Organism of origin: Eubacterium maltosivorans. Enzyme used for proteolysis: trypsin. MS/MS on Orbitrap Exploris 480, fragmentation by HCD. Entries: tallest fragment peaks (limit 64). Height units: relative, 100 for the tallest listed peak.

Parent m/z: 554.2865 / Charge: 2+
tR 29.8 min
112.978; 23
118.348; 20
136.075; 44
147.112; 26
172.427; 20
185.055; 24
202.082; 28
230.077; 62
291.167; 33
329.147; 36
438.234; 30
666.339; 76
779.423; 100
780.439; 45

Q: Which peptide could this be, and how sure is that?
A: {"NDVIDLFGSK": 0.99}

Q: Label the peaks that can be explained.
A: 779.423 y(7), 666.339 y(6), 230.077 b(2), 329.147 b(3), 291.167 y(3), 438.234 y(4), 202.082 a(2), 147.112 y(1)